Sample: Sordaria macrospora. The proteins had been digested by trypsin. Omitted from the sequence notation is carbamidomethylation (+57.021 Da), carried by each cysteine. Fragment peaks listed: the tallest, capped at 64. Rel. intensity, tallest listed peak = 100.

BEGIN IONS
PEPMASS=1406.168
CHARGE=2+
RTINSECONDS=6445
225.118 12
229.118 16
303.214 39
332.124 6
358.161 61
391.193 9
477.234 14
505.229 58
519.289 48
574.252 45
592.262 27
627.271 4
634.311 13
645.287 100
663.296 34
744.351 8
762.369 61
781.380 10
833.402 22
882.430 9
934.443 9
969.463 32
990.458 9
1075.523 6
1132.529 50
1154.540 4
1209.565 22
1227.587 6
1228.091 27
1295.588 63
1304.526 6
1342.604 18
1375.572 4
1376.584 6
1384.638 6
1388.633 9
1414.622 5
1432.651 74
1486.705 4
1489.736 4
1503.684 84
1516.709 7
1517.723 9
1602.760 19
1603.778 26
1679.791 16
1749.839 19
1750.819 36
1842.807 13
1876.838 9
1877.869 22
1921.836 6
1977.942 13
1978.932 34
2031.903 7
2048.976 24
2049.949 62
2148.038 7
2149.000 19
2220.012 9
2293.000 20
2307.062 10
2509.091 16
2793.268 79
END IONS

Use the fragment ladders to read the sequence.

The precursor has m/z 1406.168 and charge 2+, which gives a neutral mass of 2810.321 Da.

For the y series, read from the C-terminus and start from water plus a proton (19.018):
y2 303.214: +284.196 = a gap that may be K + R (this step gives no order)
y4 519.289: +216.075 = a gap that may be D + T, or E + S (this step gives no order)
y5 634.311: +115.022 = D
y6 781.380: +147.069 = F
y7 882.430: +101.050 = T
y8 969.463: +87.033 = S
y9 1132.529: +163.066 = Y
y10 1295.588: +163.059 = Y
y11 1432.651: +137.063 = H
y12 1503.684: +71.033 = A
y13 1602.760: +99.076 = V
y14 1749.839: +147.079 = F
y16 1978.932: +229.093 = a gap that may be Q + T (this step gives no order)
y17 2049.949: +71.017 = A
y18 2149.000: +99.051 = V
y20 2307.062: +158.062 = a gap that may be A + S, or G + T (this step gives no order)
Step from the final y ion to the whole peptide (MH+): 504.27 = a stretch of undetermined residues

From the N-terminus, the b series, with one proton (1.007) as its origin:
b ion 358.161: +357.154 = a stretch of undetermined residues
b ion 505.229: +147.068 = F
b ion 592.262: +87.033 = S
b ion 663.296: +71.034 = A
b ion 762.369: +99.073 = V
b ion 833.402: +71.033 = A
b ion 934.443: +101.041 = T
b ion 1209.565: +275.122 = a gap that may be F + Q, or K + M(+15.99) (this step gives no order)
b ion 1679.791: +470.226 = a stretch of undetermined residues
b ion 2509.091: +829.300 = a stretch of undetermined residues
Remainder from the last b ion to MH+ minus water: 284.23 = a stretch of undetermined residues

Across the two ladders, b 934.443 to the complement of y 1749.839: 128.05 = Q

So far the sequence reads {357.154}FSAVATQFVAHYYSTFD{216.075}{284.196}, with masses in place of the unread parts.

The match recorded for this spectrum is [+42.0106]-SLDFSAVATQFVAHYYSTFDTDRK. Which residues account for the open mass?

The gap of 357.154 is [+42.0106]-SLD, calculated 357.154.
The gap of 216.075 is TD, calculated 216.075.
The gap of 284.196 is RK, calculated 284.196.
Total: 2810.319 Da calculated, 2810.321 Da from the precursor.

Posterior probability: 99%
Peak labels: 645.287 is b6-H2O | 1503.684 is y12 | 1432.651 is y11 | 1295.588 is y10 | 2049.949 is y17 | 358.161 is b3 | 762.369 is b7 | 505.229 is b4 | 1132.529 is y9 | 519.289 is y4 | 574.252 is b5-H2O | 303.214 is y2 | 1978.932 is y16 | 663.296 is b6 | 969.463 is y8 | 592.262 is b5 | 833.402 is b8 | 1209.565 is b11 | 1877.869 is y15 | 2293.000 is b20 | 2149.000 is y18 | 1749.839 is y14 | 1602.760 is y13 | 229.118 is internal LD | 1679.791 is b15 | 2509.091 is b22 | 477.234 is a4 | 634.311 is y5 | 781.380 is y6 | 2307.062 is y20 | 882.430 is y7 | 934.443 is b9 | 744.351 is b7-H2O | 1227.587 is y21++ | 1414.622 is y11-H2O